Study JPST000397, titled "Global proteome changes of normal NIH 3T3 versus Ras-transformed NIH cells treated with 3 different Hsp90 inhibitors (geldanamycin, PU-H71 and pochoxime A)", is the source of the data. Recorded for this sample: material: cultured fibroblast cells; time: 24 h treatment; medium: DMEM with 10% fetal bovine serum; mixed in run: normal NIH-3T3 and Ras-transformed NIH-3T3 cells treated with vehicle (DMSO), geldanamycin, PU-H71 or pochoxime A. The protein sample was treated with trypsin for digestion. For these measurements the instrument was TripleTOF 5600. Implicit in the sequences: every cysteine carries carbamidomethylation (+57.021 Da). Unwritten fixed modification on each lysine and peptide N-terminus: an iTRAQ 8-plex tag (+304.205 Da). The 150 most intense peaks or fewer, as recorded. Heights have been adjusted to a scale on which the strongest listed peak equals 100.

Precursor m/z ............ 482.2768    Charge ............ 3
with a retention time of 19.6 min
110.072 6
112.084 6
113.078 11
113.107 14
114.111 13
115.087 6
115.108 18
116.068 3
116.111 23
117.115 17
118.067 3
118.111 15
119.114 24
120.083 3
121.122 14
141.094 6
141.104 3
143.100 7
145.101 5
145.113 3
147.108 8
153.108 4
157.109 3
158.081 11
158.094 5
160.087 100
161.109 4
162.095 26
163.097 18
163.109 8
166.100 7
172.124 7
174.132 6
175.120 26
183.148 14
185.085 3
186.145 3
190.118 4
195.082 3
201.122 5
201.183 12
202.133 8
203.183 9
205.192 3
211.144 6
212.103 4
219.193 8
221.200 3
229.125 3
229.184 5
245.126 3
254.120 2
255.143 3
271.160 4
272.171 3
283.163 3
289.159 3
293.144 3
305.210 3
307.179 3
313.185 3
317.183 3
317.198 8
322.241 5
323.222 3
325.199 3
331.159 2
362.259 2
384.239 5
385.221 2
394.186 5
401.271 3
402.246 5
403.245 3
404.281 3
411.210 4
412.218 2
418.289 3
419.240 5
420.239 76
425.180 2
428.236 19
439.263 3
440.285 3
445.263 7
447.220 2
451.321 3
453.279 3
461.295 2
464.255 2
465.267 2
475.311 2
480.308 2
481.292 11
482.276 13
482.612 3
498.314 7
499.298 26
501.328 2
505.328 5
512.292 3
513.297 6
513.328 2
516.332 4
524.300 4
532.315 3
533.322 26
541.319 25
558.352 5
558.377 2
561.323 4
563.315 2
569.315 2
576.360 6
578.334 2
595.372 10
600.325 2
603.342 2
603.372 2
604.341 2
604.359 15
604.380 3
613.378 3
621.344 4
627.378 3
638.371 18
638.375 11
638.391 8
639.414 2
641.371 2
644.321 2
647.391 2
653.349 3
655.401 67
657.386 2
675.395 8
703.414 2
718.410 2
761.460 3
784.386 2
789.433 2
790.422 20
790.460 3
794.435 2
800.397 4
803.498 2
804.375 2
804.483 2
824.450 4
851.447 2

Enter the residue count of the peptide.
It contains 10 residues.

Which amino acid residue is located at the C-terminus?
It is arginine (R).

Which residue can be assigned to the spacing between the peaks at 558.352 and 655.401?
The spacing of 97.049 matches proline (P), whose residue mass is 97.053.

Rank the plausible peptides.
{"DLAADPLNRR": "high, 99%"}

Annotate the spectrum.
[(420.24, "b1"), (655.40, "y5"), (533.32, "b2"), (175.12, "y1"), (541.32, "y4-NH3"), (119.11, "reporter ion"), (116.11, "reporter ion"), (790.42, "b5"), (428.24, "y3-NH3"), (115.11, "reporter ion"), (117.12, "reporter ion"), (118.11, "reporter ion"), (604.36, "b3"), (121.12, "reporter ion"), (113.11, "reporter ion"), (482.28, "precursor+++"), (114.11, "reporter ion"), (638.38, "y5-NH3"), (675.40, "b4"), (445.26, "y3"), (576.36, "a3"), (513.30, "y9++"), (505.33, "a2"), (558.35, "y4"), (158.09, "y1-NH3"), (271.16, "y4-NH3++"), (824.45, "y7-NH3"), (157.11, "y1-H2O"), (305.21, "tag ion"), (482.61, "precursor+++ 13C"), (657.39, "b4-H2O")]

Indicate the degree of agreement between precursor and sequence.
Computed m/z 482.2773, giving -1.0 ppm error.

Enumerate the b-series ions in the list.
b1, b2, b3, b4 and b5.